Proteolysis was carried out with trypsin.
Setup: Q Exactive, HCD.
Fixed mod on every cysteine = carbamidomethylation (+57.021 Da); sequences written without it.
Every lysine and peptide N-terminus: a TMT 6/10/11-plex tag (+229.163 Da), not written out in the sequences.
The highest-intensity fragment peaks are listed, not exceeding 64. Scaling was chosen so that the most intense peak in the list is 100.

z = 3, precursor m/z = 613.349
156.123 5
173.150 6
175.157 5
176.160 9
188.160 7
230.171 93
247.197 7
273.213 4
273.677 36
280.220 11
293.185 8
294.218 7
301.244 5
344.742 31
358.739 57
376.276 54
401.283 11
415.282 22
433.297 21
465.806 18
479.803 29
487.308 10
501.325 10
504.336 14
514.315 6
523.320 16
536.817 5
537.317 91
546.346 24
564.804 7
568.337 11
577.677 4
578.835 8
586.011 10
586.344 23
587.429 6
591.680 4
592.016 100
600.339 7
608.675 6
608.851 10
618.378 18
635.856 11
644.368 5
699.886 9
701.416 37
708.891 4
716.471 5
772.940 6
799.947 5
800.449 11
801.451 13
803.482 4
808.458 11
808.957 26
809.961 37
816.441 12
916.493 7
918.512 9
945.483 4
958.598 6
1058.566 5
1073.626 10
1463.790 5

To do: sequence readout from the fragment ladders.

The 3+ precursor at m/z 613.349 corresponds to a neutral mass of 1837.025 Da.

y series read C-terminus first; origin at water plus a proton (19.018):
y1 376.276: +357.258 = K(+229.16)
y2 504.336: +128.060 = Q
y3 618.378: +114.042 = N
Spacing between the final y ion and MH+: 1219.65 = an unassigned stretch

b fragments, read from the N-terminus, starting with one proton (1.007):
b1 587.429: +586.422 = K(+229.16) with the terminal +229.16
b2 716.471: +129.042 = E
b4 958.598: +242.127 = a gap (could be E + L/I, in either order)
b5 1073.626: +115.028 = D

From b 1073.626, y 618.378 and the neutral mass: 147.04 = M(+15.99)

That gives KE<242.127>DM(ox)NQK; these steps do not settle the rest.

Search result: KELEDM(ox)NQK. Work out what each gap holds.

242.127 = LE (calculated 242.127)
The whole peptide comes to 1837.022 Da, against 1837.025 measured.

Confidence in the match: 99%
Ions assigned: 230.171 -> cleaved tag | 294.218 -> b1++ | 358.739 -> b2++ | 376.276 -> y1 | 415.282 -> b3++ | 479.803 -> b4++ | 487.308 -> y2-NH3 | 504.336 -> y2 | 537.317 -> b5++ | 587.429 -> b1 | 592.016 -> prec-CH4SO+++ | 618.378 -> y3 | 701.416 -> y4-CH4SO | 716.471 -> b2 | 816.441 -> y5-CH4SO | 945.483 -> y6-CH4SO | 958.598 -> b4 | 1058.566 -> y7-CH4SO | 1073.626 -> b5